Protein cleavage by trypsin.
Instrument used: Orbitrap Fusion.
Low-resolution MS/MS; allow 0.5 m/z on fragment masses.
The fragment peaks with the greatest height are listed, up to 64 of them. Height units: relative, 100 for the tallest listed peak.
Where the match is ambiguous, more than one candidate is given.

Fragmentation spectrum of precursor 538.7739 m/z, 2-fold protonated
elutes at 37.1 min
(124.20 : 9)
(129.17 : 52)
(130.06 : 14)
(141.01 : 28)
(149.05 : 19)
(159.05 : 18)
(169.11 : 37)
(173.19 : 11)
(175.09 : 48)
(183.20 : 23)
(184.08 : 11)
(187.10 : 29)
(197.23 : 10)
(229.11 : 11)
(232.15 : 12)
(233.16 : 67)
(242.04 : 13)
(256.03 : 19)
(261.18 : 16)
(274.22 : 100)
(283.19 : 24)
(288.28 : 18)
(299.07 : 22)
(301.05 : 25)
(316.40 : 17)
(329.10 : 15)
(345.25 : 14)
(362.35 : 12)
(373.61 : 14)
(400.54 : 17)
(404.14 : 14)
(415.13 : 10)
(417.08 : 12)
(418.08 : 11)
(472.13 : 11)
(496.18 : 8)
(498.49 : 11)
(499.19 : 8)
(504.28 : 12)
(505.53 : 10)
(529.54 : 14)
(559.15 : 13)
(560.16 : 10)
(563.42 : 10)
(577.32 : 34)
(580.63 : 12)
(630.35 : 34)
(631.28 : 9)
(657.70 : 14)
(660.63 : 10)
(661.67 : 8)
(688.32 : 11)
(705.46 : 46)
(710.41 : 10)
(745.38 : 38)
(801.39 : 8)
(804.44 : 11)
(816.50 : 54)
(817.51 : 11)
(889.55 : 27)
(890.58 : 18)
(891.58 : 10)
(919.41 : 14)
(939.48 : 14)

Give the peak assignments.
| m/z | ion |
|---|---|
| 175.09 | y(1) |
| 233.16 | a(2) |
| 261.18 | b(2) |
| 274.22 | y(2) |
| 630.35 | y(6) |
| 631.28 | y(6)+i |
| 688.32 | b(7) |
| 745.38 | y(7) |
| 816.50 | y(8) |
| 817.51 | y(8)+i |

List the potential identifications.
M(+15.99)IADAGIDVR
Conf.: secure, 99%
Close rivals: none in contention

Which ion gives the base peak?
At m/z 274.22 the ion is y(2), which denotes the last 2 residues (VR), charge 1+.

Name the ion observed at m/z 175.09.
m/z 175.09 is identified as y(1), representing the last residue (R), charge 1+.

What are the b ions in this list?
b2 and b7.

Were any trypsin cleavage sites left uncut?
Zero.